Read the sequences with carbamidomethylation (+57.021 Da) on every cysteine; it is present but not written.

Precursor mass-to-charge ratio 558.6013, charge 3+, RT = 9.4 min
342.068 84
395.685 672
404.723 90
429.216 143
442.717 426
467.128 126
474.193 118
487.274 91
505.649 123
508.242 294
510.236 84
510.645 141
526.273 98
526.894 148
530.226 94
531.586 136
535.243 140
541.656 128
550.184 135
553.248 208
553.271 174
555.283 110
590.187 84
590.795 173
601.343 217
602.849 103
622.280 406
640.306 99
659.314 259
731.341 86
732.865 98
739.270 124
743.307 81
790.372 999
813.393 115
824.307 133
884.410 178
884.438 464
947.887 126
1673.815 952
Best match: KVGMADGPGAPASGTDSR
How sure: probable, 90%
Molecular formula: C67H112N22O26S | Intensity explained: 47% | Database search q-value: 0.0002 | Neutral mass: 1672.782 Da
Interpreted peaks: 395.69 = y8++, 442.72 = b10++, 487.27 = b5, 508.24 = y11++, 535.24 = y5, 622.28 = y6, 640.31 = b15-H2O++, 659.31 = b7, 790.37 = y8, 813.39 = b9, 884.44 = b10

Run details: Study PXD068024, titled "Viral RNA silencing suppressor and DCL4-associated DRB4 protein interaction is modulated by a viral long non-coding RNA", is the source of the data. The sample originates from Nicotiana benthamiana. Recorded for this sample: material: leaf; treatment: TurboID-EYFP-p14 (bait); extract: streptavidin enrichment of biotinylated proteins; dose: 200 µM biotin; time: 40 h post-infiltration plus 6 h biotin; method: timsTOF Pro 2, DDA. Proteolysis was carried out with trypsin.